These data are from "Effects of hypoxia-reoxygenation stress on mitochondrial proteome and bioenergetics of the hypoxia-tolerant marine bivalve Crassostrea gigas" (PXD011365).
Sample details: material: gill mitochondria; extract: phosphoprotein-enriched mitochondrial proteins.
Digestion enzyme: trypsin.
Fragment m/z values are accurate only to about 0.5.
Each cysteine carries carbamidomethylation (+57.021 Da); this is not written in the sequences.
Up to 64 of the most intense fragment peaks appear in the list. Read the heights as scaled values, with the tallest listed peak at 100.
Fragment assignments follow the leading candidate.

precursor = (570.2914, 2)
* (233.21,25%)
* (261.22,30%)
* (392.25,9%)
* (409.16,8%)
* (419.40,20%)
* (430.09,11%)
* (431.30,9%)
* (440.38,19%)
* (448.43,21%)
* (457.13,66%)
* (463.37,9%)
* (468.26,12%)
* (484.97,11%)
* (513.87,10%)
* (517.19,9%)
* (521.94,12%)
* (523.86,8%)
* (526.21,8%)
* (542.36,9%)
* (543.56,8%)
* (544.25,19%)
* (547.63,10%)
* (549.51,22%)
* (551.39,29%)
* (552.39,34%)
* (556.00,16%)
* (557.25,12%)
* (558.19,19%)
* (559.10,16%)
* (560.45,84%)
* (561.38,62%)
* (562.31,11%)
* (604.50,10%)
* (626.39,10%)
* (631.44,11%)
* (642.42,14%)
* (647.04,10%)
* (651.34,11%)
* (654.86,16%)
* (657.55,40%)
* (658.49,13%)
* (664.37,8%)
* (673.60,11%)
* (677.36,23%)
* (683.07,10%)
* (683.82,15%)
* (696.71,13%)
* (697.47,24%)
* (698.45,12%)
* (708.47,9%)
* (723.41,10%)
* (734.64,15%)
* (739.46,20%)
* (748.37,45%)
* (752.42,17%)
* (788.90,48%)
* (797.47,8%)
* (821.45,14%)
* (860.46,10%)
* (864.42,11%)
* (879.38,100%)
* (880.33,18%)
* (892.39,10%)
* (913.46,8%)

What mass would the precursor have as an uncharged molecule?
1138.568 Da, where the mass equals 2 times (m/z − 1.00728).

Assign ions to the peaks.
233.21: a2
261.22: b2
392.25: b3
440.38: y8++
463.37: b4
513.87: y9++
677.36: y6
748.37: y7
879.38: y8
880.33: y8 13C

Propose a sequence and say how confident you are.
LFMADSLQSK (99%)

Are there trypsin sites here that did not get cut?
Count: 0.

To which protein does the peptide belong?
Eukaryotic translation initiation factor 3 subunit H (A0A8W8KLN5), residues 319 to 328 (shared; other genes: 3).

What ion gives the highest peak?
Peak at m/z 879.38, assigned y8: the last 8 residues (MADSLQSK), charge 1+.